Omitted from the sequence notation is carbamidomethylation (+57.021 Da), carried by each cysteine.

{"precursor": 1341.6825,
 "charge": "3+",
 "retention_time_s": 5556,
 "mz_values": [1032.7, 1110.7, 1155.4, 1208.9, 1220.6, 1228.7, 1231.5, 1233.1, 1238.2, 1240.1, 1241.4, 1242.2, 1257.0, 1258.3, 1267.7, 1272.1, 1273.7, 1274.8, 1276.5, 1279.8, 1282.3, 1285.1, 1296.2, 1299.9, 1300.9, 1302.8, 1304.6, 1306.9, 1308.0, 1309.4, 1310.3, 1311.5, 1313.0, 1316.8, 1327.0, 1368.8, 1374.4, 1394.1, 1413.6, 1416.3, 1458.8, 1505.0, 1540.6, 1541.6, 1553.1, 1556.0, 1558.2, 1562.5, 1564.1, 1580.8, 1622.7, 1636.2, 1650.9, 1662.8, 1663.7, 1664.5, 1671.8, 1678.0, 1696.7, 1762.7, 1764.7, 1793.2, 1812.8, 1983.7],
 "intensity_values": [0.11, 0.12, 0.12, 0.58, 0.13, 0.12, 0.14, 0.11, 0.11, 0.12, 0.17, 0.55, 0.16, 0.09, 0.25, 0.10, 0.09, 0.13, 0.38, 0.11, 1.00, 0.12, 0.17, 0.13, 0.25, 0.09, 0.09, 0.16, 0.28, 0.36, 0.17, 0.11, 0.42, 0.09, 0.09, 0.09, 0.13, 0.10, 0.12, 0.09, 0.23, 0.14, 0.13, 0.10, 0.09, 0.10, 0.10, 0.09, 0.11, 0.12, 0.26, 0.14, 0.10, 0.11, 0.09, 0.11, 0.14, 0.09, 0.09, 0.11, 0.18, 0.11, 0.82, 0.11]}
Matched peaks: [(1032.7, "b19-H2O++"), (1208.9, "y33+++"), (1242.2, "y23++ or y34+++"), (1540.6, "b14"), (1541.6, "b14 M+1"), (1558.2, "y28++"), (1671.8, "y30++"), (1764.7, "y32++"), (1812.8, "y33++")]
Candidate sequences:
- AIDVPGQVQVYELQPSN(deam)LEAEQPLQEIMGAVVADKDK (0.20)
- AIDVPGQVQVYELQPSNLEAEQPLQ(deam)EIMGAVVADKDK (0.15)
- AIDVPGQVQVYELQPSNLEAEQ(deam)PLQEIMGAVVADKDK (0.15)
The fragments leave the site open.

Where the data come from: Digest: trypsin. Ion dissociation was performed by CID. The fragment scans are low resolution (about ±0.5 m/z).